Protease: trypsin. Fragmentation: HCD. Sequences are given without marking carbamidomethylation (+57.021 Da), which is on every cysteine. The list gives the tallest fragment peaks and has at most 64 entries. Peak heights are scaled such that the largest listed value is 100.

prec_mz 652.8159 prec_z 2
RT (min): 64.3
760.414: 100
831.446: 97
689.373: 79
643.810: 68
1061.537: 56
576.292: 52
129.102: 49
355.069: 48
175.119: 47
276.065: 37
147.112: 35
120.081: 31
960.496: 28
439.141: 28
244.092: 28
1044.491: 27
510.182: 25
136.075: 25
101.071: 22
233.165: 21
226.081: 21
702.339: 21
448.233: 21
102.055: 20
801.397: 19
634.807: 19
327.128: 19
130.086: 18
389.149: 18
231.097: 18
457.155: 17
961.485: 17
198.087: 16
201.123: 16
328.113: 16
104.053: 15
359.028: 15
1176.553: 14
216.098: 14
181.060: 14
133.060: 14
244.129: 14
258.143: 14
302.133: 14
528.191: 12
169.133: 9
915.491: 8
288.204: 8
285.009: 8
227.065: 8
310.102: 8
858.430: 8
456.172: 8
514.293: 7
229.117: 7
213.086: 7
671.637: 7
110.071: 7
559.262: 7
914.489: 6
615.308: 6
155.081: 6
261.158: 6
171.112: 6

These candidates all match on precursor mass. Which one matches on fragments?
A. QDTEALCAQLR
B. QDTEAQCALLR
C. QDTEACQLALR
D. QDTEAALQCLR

D

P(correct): 99%
Explained peaks:
- 101.07: a1
- 102.06: imm. E
- 175.12: y1
- 213.09: int TE-H2O
- 216.10: a2
- 226.08: b2-H2O
- 227.07: b2-NH3
- 231.10: int TE
- 244.09: b2
- 288.20: y2
- 302.13: int TEA
- 327.13: b3-H2O
- 328.11: b3-NH3
- 448.23: y3
- 456.17: b4-H2O
- 457.16: b4-NH3
- 528.19: b5-NH3
- 559.26: y4-NH3
- 576.29: y4
- 643.81: parent-H2O^2
- 689.37: y5
- 760.41: y6
- 831.45: y7
- 960.50: y8
- 1061.54: y9
- 1176.55: y10